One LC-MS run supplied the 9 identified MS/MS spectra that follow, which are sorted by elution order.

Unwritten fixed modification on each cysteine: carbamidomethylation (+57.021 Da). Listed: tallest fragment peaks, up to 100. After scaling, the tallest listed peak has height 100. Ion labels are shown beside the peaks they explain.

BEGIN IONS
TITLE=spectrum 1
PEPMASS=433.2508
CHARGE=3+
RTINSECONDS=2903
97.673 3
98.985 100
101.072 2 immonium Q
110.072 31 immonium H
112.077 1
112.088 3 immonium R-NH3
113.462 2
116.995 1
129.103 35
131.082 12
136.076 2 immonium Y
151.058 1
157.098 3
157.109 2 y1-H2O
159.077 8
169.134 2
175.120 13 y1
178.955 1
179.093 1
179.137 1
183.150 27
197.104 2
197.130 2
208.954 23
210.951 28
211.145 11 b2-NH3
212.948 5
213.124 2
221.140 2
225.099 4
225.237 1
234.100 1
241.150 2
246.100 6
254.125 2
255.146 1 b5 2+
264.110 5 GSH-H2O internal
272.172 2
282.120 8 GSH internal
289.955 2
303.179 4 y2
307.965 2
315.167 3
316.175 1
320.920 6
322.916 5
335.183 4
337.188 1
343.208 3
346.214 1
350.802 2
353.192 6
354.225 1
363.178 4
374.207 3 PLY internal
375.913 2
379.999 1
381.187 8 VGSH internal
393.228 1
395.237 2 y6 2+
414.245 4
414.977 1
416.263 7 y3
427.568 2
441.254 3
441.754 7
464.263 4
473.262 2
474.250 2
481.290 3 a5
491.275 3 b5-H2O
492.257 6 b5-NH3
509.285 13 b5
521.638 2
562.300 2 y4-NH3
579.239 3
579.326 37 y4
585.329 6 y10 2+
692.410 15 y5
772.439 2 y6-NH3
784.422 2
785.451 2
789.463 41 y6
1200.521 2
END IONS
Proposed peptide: KVGSHPLYLQR (prob. 0.99)

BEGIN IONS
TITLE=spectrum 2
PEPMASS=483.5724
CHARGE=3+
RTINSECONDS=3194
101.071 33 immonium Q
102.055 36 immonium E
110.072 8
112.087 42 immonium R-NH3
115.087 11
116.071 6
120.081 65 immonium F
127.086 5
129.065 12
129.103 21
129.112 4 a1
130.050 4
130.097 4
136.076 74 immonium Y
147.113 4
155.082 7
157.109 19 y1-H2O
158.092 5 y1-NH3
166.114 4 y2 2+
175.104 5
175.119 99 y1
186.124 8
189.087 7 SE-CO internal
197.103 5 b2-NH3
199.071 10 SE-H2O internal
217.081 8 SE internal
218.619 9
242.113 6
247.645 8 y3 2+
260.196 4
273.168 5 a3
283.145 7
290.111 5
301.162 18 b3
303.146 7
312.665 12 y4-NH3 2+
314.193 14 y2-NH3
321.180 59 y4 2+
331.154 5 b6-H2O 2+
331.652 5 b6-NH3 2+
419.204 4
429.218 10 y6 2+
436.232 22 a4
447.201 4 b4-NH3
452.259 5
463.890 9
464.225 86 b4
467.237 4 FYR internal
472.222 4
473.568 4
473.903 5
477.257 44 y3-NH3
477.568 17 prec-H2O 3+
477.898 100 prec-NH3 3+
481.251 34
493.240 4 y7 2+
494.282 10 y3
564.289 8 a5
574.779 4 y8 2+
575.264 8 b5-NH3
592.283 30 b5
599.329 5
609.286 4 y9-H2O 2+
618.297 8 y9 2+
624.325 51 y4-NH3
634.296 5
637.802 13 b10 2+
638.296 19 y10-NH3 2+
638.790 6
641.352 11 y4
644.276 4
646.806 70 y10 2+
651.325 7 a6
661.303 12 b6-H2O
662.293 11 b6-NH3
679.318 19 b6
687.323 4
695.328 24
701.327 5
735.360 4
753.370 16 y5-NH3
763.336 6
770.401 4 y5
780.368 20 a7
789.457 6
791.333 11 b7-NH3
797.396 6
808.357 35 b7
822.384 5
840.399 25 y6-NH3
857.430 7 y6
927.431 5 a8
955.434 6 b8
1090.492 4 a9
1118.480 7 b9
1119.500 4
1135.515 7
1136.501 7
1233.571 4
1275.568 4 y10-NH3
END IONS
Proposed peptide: RGSYQSEFYRR (prob. 0.99)

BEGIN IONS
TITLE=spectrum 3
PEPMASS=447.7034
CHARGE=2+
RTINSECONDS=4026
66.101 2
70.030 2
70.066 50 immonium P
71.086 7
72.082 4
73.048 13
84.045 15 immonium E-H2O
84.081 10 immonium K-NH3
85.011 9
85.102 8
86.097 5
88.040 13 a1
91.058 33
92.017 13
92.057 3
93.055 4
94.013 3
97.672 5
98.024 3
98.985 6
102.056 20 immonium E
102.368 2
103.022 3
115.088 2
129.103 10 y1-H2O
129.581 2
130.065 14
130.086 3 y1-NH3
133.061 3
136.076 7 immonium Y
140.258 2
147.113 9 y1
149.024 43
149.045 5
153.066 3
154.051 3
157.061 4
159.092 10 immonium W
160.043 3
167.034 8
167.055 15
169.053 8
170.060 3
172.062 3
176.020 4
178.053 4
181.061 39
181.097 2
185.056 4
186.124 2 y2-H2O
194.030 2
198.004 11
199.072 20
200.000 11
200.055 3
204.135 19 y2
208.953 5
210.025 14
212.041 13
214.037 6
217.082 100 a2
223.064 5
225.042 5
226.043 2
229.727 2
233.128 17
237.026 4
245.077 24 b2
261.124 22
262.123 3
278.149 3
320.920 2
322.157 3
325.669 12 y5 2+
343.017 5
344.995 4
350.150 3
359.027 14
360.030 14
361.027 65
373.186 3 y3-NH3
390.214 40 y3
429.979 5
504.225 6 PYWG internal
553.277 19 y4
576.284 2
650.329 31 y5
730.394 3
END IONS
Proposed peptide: DEPYWGK (prob. 0.99)

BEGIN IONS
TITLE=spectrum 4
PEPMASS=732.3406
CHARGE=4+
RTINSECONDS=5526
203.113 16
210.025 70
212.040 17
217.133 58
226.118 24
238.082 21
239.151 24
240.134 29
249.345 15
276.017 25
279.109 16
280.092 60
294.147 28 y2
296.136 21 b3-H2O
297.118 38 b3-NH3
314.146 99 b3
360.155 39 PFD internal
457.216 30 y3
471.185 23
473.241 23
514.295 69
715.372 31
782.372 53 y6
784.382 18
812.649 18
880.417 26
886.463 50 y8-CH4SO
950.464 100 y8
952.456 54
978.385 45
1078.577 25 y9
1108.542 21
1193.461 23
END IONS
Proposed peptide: NAQPFDMEDKDPQGFQKPAPEVYM[+15.9949]K (prob. 0.90)

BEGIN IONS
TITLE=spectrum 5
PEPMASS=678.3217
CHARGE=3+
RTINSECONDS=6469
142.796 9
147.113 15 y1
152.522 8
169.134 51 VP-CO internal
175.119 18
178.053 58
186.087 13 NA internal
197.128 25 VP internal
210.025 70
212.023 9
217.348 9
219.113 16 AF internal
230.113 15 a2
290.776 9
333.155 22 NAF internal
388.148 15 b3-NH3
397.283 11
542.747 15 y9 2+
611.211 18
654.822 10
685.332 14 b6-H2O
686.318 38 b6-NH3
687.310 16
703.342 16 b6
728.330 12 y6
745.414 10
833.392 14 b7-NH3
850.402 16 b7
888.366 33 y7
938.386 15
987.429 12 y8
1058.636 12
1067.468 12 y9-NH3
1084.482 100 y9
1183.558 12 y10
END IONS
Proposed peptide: QEFLNAFVPVCSNDHQK (prob. 0.90)

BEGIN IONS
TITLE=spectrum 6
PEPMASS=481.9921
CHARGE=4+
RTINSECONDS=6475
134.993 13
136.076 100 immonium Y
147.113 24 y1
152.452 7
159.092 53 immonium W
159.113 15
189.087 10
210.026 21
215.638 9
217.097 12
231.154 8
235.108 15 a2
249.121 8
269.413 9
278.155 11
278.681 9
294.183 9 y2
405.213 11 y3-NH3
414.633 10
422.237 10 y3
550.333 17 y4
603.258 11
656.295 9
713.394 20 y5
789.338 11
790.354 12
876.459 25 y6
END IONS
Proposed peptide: FDTKEEWLYYKQFK (prob. 0.90)

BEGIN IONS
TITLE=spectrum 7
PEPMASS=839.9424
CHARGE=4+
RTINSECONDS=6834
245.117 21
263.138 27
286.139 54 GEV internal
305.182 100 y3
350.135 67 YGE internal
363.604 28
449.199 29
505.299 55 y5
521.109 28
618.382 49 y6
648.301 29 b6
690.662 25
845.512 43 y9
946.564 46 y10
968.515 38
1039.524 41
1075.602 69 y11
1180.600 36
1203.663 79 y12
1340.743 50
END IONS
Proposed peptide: AQYGEVVGQGYKVPVVDVQHQETGAVLTVSAK (prob. 0.90)

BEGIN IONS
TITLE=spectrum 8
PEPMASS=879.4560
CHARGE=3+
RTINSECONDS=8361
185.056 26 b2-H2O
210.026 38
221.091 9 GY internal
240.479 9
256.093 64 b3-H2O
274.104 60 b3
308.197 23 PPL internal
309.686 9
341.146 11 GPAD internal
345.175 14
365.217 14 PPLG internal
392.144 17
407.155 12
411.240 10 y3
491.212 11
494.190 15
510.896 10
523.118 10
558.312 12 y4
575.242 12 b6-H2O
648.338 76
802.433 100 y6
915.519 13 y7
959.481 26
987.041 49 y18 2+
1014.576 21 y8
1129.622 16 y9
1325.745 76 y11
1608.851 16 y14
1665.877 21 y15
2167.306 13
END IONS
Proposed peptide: DSAVGYAPPLGPADPVDVIPFFVHR (prob. 0.90)

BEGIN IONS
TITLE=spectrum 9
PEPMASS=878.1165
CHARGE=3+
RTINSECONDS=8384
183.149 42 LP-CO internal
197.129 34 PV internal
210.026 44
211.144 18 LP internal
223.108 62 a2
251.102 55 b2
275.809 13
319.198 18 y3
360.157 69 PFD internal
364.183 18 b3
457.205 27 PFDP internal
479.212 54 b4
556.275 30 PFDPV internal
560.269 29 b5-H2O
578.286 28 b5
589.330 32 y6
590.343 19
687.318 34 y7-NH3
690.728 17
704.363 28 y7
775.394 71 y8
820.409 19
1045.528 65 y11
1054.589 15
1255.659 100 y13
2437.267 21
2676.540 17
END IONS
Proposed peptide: SYLDVLPFDPVMPIGNVADAAQATK (prob. 0.90)

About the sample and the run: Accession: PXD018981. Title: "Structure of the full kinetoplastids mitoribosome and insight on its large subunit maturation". Organisms in this study: Leishmania tarentolae and Trypanosoma cruzi cruzi. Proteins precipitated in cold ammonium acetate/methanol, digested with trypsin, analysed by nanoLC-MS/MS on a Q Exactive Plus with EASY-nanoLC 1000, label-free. The sample was digested using trypsin.